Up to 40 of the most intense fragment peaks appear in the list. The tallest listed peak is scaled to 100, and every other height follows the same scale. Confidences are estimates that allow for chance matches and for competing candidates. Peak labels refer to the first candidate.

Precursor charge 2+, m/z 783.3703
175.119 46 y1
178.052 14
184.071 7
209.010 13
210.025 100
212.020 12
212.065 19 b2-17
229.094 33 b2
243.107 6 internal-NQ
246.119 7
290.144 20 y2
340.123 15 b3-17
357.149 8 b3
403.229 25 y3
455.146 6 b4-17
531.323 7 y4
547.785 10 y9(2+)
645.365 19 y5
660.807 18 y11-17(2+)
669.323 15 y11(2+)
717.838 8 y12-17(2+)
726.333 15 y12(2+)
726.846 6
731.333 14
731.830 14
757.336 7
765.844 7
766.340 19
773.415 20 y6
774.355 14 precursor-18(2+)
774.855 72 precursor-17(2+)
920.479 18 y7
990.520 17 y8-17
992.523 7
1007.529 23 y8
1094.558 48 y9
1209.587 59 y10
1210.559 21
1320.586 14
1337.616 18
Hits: {"NNQDSSFQNKIDR": 0.99}
Elemental formula: C63H100N22O25 | Mass error: +1.9 ppm | Matched intensity: 66% | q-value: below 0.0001 | Source protein: cytochrome-c oxidase (RAM_11170, A0A9R0U7J3) | Protein's organism: Amycolatopsis mediterranei

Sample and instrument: The material is from Amycolatopsis mediterranei S699. Sample details: material: cells. The peptides come from proteins digested with trypsin. Note that the instrument was Q Exactive.